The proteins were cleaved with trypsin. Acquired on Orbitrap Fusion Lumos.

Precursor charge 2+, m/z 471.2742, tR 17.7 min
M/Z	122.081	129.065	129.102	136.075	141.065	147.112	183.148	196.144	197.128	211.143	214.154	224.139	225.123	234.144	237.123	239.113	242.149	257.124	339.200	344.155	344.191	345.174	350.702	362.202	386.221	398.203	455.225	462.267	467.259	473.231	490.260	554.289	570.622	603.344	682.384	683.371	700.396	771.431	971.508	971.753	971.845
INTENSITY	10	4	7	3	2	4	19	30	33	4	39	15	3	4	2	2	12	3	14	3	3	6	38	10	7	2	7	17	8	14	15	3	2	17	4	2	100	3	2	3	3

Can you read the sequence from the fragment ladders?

Converting the precursor at m/z 471.2742 (2+) to neutral mass gives 940.534 Da.

Here is the y series, read from the C-terminus and starting from water plus a proton (19.018):
y1 147.112: +128.094 = K
y2 234.144: +87.032 = S
y3 362.202: +128.058 = Q
y4 490.260: +128.058 = Q
y5 603.344: +113.084 = L/I
y6 700.396: +97.052 = P
What remains between the final y ion and the whole peptide (MH+)? 241.15 = a gap that may be L/I + Q (this step gives no order)

b series, reading in from the N-terminus, initial value a proton (1.007):
b2 242.149: +241.142 = a gap that may be L/I + Q (this step gives no order)
b3 339.200: +97.051 = P

What the steps support is [241.142 Da]PLQQSK; they leave the rest open. Read L as L or I.

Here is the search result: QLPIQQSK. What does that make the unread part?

Gap 241.142 -> QL (241.143)
The whole peptide comes to 940.534 Da, against 940.534 measured.

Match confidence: secure
Peak annotations:
- 147.112: y1+
- 234.144: y2+
- 362.202: y3+
- 490.260: y4+
- 603.344: y5+
- 700.396: y6+
- 350.702: y6++
- 242.149: b2+
- 339.200: b3+
- 129.102: y1-H2O+
- 344.191: y3-H2O+
- 345.174: y3-NH3+
- 473.231: y4-NH3+
- 237.123: y4-NH3++
- 682.384: y6-H2O+
- 683.371: y6-NH3+
- 224.139: b2-H2O+
- 225.123: b2-NH3+
- 214.154: a2+
- 462.267: p-H2O++
- 183.148: int(LP-CO)
- 211.143: int(LP)
- 257.124: int(QQ)
- 344.155: int(QQS)
- 467.259: int(PIQQ)
- 554.289: int(PIQQS)